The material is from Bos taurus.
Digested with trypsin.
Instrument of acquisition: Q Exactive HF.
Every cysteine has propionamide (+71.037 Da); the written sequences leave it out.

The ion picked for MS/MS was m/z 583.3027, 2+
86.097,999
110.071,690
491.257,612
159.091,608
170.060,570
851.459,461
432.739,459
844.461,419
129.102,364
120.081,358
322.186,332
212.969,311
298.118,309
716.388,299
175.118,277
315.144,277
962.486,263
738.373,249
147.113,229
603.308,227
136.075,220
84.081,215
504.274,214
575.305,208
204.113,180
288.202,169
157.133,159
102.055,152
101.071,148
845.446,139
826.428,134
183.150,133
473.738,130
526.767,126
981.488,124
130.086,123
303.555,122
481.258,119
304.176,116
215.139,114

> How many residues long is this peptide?
Number of residues: 10.

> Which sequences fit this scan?
WQLYAAQSAK, 0.99

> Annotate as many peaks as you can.
L/I immonium: 86.097
W immonium: 159.091
y8: 851.459
y1-H2O: 129.102
b2-NH3: 298.118
b2: 315.144
y9-NH3: 962.486
y7: 738.373
y1: 147.113
Y immonium: 136.075
K-NH3 immonium: 84.081
y5: 504.274
y6: 575.305
Q immonium: 101.071
y1-NH3: 130.086
y9-H2O^2: 481.258

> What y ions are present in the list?
y1, y5, y6, y7 and y8.